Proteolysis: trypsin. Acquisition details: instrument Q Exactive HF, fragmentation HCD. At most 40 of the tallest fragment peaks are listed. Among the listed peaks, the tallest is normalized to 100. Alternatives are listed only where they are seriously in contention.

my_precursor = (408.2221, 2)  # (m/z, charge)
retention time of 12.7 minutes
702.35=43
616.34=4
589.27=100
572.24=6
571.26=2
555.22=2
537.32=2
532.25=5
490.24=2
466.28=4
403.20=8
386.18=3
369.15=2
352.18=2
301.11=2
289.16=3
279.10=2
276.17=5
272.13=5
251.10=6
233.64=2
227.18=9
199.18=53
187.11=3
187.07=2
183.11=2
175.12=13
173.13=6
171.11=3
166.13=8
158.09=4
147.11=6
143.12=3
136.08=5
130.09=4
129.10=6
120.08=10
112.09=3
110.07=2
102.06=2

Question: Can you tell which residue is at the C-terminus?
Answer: R, arginine.

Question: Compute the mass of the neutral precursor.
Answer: 814.430 Da; that is (m/z − 1.00728) times 2.

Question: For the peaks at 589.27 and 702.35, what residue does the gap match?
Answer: Gap: 113.08 | Match: leucine or isoleucine (L/I) | Residue mass: 113.08

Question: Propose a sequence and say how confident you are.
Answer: ILGENNR [0.99]

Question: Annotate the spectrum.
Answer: 589.27 y5, 199.18 a2, 702.35 y6, 175.12 y1, 227.18 b2, 403.20 y3, 572.24 y5-NH3, 532.25 y4, 272.13 y2-NH3, 158.09 y1-NH3, 171.11 int LG, 112.09 immonium R-NH3, 143.12 int LG-CO, 289.16 y2, 386.18 y3-NH3, 187.07 int GE, 102.06 immonium E, 571.26 y5-H2O, 301.11 int GEN